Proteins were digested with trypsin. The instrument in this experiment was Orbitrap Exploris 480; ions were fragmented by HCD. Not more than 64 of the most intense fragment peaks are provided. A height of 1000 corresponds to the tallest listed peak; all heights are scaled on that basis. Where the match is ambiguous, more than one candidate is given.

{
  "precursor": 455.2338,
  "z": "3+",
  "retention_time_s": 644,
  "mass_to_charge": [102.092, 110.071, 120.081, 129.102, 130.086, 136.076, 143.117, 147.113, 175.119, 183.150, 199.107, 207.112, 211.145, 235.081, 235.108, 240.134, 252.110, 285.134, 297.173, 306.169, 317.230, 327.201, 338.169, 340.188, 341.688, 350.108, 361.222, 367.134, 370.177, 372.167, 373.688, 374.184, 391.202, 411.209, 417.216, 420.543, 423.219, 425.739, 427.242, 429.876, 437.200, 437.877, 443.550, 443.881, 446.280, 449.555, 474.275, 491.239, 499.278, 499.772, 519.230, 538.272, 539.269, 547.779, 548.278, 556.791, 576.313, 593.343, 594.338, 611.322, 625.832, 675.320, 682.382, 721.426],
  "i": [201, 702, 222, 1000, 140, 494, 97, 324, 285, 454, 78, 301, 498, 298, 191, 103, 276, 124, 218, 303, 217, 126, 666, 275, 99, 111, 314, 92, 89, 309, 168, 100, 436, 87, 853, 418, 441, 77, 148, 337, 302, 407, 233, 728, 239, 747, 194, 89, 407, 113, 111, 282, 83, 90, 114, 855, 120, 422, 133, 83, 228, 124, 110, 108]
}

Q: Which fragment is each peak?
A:
- Imm-H, 110.071
- Imm-F, 120.081
- y1, 175.119
- b2-NH3, 235.081
- b2, 252.110
- y4++, 297.173
- y2, 317.230
- b3-NH3, 350.108
- y5++, 361.222
- b3, 367.134
- y9+++, 417.216
- y6++, 425.739
- p-NH3+++, 449.555
- y7++, 499.278
- y8-H2O++, 547.779
- y8-NH3++, 548.278
- y8++, 556.791
- y4-NH3, 576.313
- y4, 593.343

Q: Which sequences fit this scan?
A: NHDFEKFEK[Methyl]R 85% or another sequence or form 15%